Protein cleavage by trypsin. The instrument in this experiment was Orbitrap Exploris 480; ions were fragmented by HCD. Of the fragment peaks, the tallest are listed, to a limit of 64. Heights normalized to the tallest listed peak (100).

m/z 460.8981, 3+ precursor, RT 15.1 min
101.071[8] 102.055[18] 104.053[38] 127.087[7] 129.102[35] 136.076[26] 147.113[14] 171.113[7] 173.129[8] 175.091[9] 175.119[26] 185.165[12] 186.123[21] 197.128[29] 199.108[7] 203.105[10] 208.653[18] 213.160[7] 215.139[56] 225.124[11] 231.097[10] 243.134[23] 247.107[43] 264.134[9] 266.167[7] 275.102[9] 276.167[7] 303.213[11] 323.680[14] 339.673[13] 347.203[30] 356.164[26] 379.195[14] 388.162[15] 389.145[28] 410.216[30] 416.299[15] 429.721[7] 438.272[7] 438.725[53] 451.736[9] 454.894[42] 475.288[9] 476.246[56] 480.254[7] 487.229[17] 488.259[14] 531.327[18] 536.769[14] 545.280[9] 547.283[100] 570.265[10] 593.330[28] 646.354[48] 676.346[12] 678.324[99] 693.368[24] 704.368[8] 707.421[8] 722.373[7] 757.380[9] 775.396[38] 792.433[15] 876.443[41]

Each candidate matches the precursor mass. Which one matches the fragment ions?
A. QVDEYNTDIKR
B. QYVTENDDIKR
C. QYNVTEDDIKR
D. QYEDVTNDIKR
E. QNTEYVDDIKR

Result: C, QYNVTEDDIKR. b and y ions that find a matching peak: 6 for A, 9 for B, 13 for C, 7 for D and 8 for E.

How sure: very strong
Annotation: 175.119 y1 | 303.213 y2 | 416.299 y3 | 208.653 y3++ | 531.327 y4 | 266.167 y4++ | 646.354 y5 | 323.680 y5++ | 775.396 y6 | 876.443 y7 | 438.725 y7++ | 488.259 y8++ | 545.280 y9++ | 757.380 y6-H2O | 379.195 y6-H2O++ | 429.721 y7-H2O++ | 536.769 y9-NH3++ | 275.102 b2-NH3 | 388.162 b3-H2O | 389.145 b3-NH3 | 487.229 b4-H2O | 101.071 a1 | 264.134 a2 | 454.894 p-H2O+++ | 102.055 E immonium | 136.076 Y immonium